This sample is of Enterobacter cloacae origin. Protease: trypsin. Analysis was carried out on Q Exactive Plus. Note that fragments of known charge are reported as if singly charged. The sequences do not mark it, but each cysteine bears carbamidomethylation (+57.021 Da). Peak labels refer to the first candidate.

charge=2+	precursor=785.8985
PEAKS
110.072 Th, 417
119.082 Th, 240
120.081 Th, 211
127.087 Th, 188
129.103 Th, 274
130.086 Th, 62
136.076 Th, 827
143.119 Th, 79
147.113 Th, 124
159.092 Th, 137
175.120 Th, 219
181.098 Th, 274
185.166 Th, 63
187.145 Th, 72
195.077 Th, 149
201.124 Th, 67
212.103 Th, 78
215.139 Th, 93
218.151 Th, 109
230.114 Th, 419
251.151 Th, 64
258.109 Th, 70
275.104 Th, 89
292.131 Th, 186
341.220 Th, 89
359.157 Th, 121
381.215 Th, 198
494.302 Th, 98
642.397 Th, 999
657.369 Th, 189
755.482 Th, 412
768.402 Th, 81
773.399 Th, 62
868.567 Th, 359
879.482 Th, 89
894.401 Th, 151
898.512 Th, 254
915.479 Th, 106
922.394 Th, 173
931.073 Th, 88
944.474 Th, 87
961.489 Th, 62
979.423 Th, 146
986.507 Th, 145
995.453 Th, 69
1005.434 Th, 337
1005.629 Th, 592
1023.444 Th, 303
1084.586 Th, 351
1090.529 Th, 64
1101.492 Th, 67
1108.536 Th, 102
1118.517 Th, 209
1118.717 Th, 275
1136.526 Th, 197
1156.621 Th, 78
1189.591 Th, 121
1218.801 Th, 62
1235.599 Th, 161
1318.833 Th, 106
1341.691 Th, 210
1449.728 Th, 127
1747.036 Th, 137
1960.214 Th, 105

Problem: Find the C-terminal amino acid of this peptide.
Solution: Lysine (K).

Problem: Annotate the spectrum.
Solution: y(1)+ +K = 147.11, y(2)+ +A = 218.15, y(3)+ +Y = 381.22, y(4)+ +L = 494.30, y(5)+ +Y = 657.37, y(7)+ +LQ = 898.51, y(8)+ +W = 1084.59, y(10)+ +EQ = 1341.69, b(2)+ +TQ = 230.11, b(3)+ +E = 359.16, y(1)-H2O+ = 129.10, y(1)-NH3+ = 130.09, y(2)-NH3+ = 201.12, y(6)-NH3+ = 768.40, b(2)-H2O+ = 212.10, immonium Y = 136.08, immonium W = 159.09

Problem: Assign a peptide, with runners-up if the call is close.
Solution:
#1 TQEQWLQYLYAK | 99%

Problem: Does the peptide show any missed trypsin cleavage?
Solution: Missed sites: 0.

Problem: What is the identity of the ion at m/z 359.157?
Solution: Identity of m/z 359.157: b(3)+ - the first 3 residues (TQE), charge 1+.

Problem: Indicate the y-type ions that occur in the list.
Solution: y1, y2, y3, y4, y5, y7, y8 and y10.